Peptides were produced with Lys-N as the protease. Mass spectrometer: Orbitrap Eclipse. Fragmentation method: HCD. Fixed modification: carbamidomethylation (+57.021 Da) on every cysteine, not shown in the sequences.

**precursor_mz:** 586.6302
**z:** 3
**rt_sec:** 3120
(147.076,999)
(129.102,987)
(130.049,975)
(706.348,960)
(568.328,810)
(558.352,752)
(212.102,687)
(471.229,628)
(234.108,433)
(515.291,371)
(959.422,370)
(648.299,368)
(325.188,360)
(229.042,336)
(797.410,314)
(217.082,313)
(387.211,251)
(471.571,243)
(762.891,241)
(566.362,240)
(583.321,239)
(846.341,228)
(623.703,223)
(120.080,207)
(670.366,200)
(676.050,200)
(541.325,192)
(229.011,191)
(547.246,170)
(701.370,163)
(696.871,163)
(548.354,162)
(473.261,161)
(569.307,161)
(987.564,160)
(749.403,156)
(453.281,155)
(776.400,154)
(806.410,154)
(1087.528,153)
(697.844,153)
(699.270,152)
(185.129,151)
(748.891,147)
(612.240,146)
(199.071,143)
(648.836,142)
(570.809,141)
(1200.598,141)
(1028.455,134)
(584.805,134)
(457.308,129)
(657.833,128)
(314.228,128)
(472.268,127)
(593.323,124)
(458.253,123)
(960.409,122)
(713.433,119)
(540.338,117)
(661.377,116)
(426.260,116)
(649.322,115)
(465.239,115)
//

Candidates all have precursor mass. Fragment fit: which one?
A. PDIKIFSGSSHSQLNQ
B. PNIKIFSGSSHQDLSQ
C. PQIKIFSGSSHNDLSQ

Answer: B (PNIKIFSGSSHQDLSQ). b and y ions matched to peaks: 4 for A, 12 for B and 6 for C.

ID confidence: 99%
Assigned peaks: immonium F (120.08); y1-NH3+ (130.05); y1+ (147.08); b2+ (212.10); y2-NH3+ (217.08); y2+ (234.11); b3+ (325.19); b4+ (453.28); b5-H2O+ (548.35); b5+ (566.36); b11++ (584.81); b12++ (648.84); b13-NH3++ (697.84); b13++ (706.35); b6+ (713.43); b14++ (762.89); b15-H2O++ (797.41); b15++ (806.41)